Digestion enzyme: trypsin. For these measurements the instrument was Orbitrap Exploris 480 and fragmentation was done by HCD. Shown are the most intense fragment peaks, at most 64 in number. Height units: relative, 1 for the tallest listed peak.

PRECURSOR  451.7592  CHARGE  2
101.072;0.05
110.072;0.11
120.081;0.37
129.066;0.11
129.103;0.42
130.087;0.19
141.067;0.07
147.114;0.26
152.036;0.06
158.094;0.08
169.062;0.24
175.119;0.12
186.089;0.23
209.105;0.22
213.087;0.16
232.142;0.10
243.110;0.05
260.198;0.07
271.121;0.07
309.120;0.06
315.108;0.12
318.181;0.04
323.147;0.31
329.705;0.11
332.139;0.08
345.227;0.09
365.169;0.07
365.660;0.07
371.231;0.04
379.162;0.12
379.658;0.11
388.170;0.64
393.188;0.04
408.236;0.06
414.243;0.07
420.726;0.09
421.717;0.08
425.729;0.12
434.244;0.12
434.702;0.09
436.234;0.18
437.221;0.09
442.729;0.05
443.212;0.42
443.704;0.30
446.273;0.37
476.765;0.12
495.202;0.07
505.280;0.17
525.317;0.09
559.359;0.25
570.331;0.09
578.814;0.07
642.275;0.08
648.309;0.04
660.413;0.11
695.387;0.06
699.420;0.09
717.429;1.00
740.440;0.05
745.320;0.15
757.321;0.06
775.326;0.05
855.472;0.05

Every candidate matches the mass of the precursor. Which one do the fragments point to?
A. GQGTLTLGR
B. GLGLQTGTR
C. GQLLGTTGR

Chosen: A (GQGTLTLGR). Match counts for b and y ions: 9 for A, 3 for B and 6 for C.

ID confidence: 99%
Matched peaks: 175.119: y1 +R, 232.142: y2 +G, 345.227: y3 +L, 446.273: y4 +T, 559.359: y5 +L, 660.413: y6 +T, 717.429: y7 +G, 186.089: b2 +GQ, 243.110: b3 +G, 699.420: y7-H2O, 414.243: y8-H2O^2+, 169.062: b2-NH3, 158.094: a2, 101.072: Imm-Q
Likely co-fragmented peptide: AHNIPDFGPDSKHQIK [z=4] - 147.114: y1, 209.105: b2, 260.198: y2, 323.147: b3, 436.234: b4, 525.317: y4, 648.309: b6, 740.440: y6, 855.472: y7